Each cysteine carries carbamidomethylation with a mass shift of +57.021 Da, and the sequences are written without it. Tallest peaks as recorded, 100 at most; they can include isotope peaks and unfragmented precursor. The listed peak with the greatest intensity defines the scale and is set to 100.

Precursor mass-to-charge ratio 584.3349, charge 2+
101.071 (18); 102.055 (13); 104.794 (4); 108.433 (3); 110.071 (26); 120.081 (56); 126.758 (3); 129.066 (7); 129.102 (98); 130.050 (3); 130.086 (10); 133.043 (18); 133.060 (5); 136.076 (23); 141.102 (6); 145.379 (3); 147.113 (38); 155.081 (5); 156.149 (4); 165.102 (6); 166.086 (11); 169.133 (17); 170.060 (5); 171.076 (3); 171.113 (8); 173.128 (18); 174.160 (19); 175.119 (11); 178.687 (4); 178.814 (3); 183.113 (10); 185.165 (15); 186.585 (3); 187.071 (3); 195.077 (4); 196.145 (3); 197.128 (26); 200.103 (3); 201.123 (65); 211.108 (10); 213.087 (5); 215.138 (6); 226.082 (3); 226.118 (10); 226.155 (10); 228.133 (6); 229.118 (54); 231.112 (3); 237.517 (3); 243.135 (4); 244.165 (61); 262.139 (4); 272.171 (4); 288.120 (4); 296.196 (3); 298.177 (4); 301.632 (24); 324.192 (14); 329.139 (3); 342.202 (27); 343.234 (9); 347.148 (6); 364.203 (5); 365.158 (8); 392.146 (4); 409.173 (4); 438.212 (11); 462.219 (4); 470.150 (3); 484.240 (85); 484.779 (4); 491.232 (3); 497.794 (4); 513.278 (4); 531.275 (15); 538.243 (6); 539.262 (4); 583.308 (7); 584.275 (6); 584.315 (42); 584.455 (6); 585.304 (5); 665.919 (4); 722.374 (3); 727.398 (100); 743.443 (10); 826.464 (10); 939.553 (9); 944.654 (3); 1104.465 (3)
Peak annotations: 147.113: y1, 244.165: y2, 531.275: y5, 727.398: y7, 364.203: y7++, 826.464: y8, 939.553: y9, 229.118: b2, 342.202: b3, 129.102: y1-H2O, 130.086: y1-NH3, 226.155: y2-H2O, 211.108: b2-H2O, 324.192: b3-H2O, 102.055: a1, 201.123: a2, 288.120: internal TAD, 296.196: internal VPV, 298.177: internal PVT, 484.240: internal PVTAD
Candidate: EVIVPVTADPK
Confidence: 0.99
Chemical formula: C53H90N12O17; Theoretical neutral mass: 1166.6547 Da; Explained intensity: 52%; Bonds covered: 6 of 10

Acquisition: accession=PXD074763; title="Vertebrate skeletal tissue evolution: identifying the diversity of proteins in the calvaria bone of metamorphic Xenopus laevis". organism=Xenopus laevis. Cleavage enzyme: trypsin. Run on Q Exactive HF-X. The peak lists were processed by MaxQuant, which moves fragments of known charge to their 1+ m/z.